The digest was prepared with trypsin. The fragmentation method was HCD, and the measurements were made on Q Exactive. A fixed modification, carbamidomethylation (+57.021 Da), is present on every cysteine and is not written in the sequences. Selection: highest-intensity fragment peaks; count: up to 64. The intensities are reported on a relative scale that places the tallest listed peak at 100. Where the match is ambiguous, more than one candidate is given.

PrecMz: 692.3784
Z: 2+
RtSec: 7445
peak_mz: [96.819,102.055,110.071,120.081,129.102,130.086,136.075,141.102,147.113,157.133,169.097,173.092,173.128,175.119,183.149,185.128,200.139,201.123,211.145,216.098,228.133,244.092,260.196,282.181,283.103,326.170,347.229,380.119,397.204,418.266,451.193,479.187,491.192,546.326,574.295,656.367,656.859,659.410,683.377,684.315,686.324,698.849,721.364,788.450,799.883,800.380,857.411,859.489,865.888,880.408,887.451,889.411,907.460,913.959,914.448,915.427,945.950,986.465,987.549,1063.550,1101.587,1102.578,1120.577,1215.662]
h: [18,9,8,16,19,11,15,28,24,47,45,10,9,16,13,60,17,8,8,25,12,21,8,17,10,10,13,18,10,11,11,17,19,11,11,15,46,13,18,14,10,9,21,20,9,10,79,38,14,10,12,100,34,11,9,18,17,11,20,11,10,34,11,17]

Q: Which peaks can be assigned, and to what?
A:
| m/z | ion |
|---|---|
| 102.055 | imm(E) |
| 129.102 | y1-H2O+ |
| 130.086 | y1-NH3+ |
| 141.102 | a2+ |
| 147.113 | y1+ |
| 169.097 | b2+ |
| 260.196 | y2+ |
| 282.181 | b3+ |
| 326.170 | int PLN(deam) |
| 347.229 | y3+ |
| 397.204 | b4+ |
| 418.266 | y4+ |
| 546.326 | y5+ |
| 656.859 | y12++ |
| 659.410 | y6+ |
| 683.377 | precursor-H2O++ |
| 788.450 | y7+ |
| 859.489 | y8+ |
| 987.549 | y9+ |
| 1102.578 | y10+ |
| 1215.662 | y11+ |

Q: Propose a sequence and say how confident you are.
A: APLN(deam)QAEIQASIK
How sure: almost certain, 99%

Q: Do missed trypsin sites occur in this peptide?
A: It has none.

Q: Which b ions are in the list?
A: b2, b3 and b4.

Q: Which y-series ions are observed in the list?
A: y1, y2, y3, y4, y5, y6, y7, y8, y9, y10, y11 and y12.

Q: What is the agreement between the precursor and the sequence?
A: The theoretical m/z is 692.3775, which gives an error of +1.2 ppm.